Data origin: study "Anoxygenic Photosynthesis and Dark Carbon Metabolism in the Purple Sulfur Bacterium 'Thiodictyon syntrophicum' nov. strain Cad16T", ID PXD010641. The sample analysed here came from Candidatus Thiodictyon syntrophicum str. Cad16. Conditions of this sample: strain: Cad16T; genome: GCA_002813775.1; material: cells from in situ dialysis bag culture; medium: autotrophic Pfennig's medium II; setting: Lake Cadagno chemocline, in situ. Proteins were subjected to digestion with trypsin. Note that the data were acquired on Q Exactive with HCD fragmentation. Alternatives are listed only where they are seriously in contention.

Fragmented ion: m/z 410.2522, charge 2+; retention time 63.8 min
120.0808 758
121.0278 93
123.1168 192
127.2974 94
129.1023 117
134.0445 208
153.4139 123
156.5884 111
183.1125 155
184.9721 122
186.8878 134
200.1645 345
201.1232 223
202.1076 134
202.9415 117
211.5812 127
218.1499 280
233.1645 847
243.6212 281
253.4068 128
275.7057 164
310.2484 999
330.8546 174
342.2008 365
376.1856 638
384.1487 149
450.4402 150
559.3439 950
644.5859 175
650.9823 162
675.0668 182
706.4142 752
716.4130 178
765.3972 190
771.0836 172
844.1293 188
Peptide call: LFDLIAK 0.95
Calculated mass: 818.4902 Da
Precursor error: -0.4 ppm
Backbone bonds with an ion: 4 of 6
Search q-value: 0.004
Observed mass: 818.490 Da
Annotation: {"218.1499": "y(2)", "559.3439": "y(5)", "706.4142": "y(6)", "376.1856": "b(3)", "129.1023": "y(1)-18", "201.1232": "y(2)-17", "233.1645": "a(2)", "342.2008": "internal DLI", "120.0808": "immonium F"}